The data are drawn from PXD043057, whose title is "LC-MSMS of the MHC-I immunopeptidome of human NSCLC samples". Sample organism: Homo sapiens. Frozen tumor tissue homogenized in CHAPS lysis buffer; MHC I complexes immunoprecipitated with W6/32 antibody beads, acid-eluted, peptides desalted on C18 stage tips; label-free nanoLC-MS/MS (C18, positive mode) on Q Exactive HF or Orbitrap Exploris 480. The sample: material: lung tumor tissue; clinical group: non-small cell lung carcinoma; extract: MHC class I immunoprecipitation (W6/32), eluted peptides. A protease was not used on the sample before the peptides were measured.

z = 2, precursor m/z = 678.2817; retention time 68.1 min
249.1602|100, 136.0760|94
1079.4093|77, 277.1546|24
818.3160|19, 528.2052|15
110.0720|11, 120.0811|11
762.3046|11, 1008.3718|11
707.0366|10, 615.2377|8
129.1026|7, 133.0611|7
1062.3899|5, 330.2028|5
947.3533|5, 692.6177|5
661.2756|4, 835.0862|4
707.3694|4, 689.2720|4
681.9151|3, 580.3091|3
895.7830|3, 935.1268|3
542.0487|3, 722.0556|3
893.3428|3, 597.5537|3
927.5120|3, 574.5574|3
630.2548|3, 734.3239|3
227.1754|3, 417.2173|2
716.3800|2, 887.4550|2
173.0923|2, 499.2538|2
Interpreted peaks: 133.06 = y1 +N, 528.21 = y4 +HEE, 615.24 = y5 +S, 762.30 = y6 +F, 893.34 = y7 +M, 1008.37 = y8 +D, 1079.41 = y9 +A, 277.15 = b2 +YI, 1062.39 = y9-NH3, 249.16 = a2, 110.07 = imm H, 120.08 = imm F, 136.08 = imm Y
Proposed peptide: YIADMFSHEEN - confident
Modified residues: none
Formula: C59H82N14O21S
Monoisotopic mass: 1354.5500 Da
Precursor mass error: -0.8 ppm
Explained intensity: 77%
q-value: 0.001
Protein match: Reticulocalbin-1 (RCN1, Q15293)
Species: Homo sapiens